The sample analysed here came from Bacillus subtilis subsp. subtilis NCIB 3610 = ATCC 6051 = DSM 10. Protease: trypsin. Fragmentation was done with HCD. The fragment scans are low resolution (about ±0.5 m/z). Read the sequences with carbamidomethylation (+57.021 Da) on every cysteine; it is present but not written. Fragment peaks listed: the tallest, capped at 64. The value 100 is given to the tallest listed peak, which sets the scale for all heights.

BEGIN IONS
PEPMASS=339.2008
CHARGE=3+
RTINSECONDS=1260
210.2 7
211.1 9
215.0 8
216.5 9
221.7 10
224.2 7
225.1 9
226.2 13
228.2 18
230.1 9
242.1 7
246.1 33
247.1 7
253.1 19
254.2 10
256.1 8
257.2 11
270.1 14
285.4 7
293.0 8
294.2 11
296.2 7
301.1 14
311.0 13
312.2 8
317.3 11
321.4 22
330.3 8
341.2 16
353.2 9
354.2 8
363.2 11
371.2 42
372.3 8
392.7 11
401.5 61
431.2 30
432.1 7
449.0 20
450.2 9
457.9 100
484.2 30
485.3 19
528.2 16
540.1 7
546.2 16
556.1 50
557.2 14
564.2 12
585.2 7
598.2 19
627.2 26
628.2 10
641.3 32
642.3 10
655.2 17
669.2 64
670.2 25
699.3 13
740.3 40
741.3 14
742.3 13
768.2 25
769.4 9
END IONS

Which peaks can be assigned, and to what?
457.9 = y(9) 2+, 401.5 = y(8) 2+, 371.2 = b(3), 246.1 = y(2), 431.2 = y(5), 546.2 = y(6), 699.3 = b(7), 317.3 = y(3), 353.2 = b(3)-H2O, 215.0 = b(2), 293.0 = b(5) 2+, 372.3 = b(3) iso1, 585.2 = b(5), 432.1 = y(5) iso1

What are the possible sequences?
TLRVDGGAVK - 99%

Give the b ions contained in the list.
b2, b3, b5 and b7.

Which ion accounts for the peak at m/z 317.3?
The peak at m/z 317.3 belongs to y(3), i.e. the last 3 residues (AVK), charge 1+.

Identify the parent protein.
Glycerol kinase (glpK, P18157), residues 404 to 413.

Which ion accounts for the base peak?
The signal at m/z 457.9 is annotated y(9) 2+: the last 9 residues (LRVDGGAVK), charge 2+.